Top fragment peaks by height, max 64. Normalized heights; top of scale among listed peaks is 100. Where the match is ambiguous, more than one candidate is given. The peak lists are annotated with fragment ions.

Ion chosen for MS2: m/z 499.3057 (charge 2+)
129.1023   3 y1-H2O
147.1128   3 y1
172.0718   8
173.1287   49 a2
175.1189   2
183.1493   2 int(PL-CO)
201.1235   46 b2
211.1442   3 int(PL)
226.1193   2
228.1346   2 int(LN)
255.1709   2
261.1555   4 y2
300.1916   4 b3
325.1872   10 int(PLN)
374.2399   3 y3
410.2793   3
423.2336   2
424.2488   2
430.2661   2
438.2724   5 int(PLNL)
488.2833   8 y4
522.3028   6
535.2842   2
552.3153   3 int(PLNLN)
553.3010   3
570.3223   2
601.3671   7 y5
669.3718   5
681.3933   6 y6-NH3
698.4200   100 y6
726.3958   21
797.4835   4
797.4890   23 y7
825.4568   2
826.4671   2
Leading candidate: SIVPLNLNK, probability 99%
PTMs: none
Chemical formula: C45H80N12O13
Theoretical neutral mass: 996.5968 Da
Precursor error: +0.1 ppm
Bond coverage: 7 of 8
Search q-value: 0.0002
Source protein: Tumor suppressor candidate 3 (LOC113506805, A0A7E5WY92)
Order not fixed by the main ion series: S1-I2

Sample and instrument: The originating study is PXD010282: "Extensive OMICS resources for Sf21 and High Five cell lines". Species in the dataset: Spodoptera frugiperda and Trichoplusia ni. Recorded for this sample: strain: High Five; material: cells; extract: tryptic peptides, high pH reversed-phase prefractionated; method: MaxQuant Andromeda peak list, HCD FTMS. Enzyme: trypsin. Processing: isotope clusters collapsed and converted to charge 1; other peaks left as measured.